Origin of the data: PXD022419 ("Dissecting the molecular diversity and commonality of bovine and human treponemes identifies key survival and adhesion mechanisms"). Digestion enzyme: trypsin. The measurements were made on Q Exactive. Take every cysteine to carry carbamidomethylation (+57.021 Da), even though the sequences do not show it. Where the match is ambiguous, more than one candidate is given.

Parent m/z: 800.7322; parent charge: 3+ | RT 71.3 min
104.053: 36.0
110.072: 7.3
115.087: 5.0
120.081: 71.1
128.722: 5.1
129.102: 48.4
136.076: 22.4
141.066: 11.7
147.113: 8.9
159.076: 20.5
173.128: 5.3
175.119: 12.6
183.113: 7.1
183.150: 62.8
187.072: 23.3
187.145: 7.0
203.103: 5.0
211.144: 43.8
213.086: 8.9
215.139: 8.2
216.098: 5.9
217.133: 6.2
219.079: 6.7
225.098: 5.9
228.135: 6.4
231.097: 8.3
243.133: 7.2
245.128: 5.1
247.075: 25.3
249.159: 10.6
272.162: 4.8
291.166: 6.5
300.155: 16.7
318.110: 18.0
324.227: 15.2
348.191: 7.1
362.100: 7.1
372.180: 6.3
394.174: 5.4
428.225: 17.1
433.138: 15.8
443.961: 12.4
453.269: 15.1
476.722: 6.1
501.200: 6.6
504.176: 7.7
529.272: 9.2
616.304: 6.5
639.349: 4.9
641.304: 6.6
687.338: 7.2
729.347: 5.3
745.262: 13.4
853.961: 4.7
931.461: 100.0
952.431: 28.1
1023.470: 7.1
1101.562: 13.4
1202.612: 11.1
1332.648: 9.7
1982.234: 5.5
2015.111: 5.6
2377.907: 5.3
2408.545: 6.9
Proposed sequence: ADMDALPILEETGLPFASTHSGK
Match confidence: 99%
Mods: none
Molecular formula: C105H166N26O36S
Calculated monoisotopic mass: 2399.1679 Da
Mass error: +2.9 ppm
Matched intensity: 74%
Backbone bonds with an ion: 13 of 22
Order not shown by the fragments: A1-D2, L6-E11, G13-L14, P15-F16, S21-G22
Assignments: {"y_9": 931.46, "Imm-F": 120.08, "int(LP-28)": 183.15, "y_1-18": 129.10, "int(LP)": 211.14, "Imm-M": 104.05, "int(DM)": 247.08, "b_2": 187.07, "a_2": 159.08, "b_3": 318.11, "y_4": 428.23, "int(DAL)": 300.16, "b_4": 433.14, "int(LPI)": 324.23, "int(PILE)": 453.27, "y_11": 1101.56, "y_12": 1202.61, "y_5": 529.27, "y_1": 147.11, "int(ET-18)": 213.09, "int(ET)": 231.10, "int(LE-28)": 215.14, "b_5": 504.18, "Imm-H": 110.07, "y_7": 687.34, "int(LE)": 243.13, "int(DMD)": 362.10, "int(DM-28)": 219.08, "int(PFASTH)": 641.30, "y_6": 616.30, "y_3": 291.17, "int(PF-28)": 217.13, "int(HS)": 225.10, "int(PF)": 245.13, "int(ET-28)": 203.10, "int(TGL)": 272.16}